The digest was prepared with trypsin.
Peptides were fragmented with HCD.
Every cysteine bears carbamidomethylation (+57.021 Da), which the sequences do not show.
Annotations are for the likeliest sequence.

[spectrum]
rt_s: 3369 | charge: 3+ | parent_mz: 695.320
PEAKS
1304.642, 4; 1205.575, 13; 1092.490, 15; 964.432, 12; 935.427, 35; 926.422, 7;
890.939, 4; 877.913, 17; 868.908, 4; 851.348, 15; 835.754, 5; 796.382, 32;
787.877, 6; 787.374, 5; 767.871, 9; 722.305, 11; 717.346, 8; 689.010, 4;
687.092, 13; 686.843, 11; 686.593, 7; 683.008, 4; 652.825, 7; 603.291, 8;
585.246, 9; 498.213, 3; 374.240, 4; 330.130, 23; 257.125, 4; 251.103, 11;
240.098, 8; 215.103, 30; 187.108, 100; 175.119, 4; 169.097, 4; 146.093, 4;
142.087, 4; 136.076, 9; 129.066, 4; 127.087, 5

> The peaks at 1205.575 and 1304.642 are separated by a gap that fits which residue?
The peaks are 99.067 apart, matching valine (V) with residue mass 99.068.

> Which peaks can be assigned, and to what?
immonium Y 136.076; y1 175.119; a2 187.108; b2 215.103; internal SY 251.103; b3 330.130; y3 498.213; y4 585.246; y9^2 603.291; y10^2 652.825; y11^2 717.346; y5 722.305; y12^2 767.871; y13-H2O^2 787.374; y13-H2O^2+i 787.877; y13^2 796.382; y6 851.348; y14-H2O^2 868.908; y14^2 877.913; y15-H2O^2 926.422; y15^2 935.427; y7 964.432; y8 1092.490; y9 1205.575; y10 1304.642

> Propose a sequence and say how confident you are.
DVDYGTEVLQIEHSYCR (0.99)

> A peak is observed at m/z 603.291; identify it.
The identity of the m/z 603.291 peak is y9^2: the last 9 residues (LQIEHSYCR), charge 2+.

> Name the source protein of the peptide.
THAP domain-containing protein 5 (THAP5, Q7Z6K1), residues 310 to 326.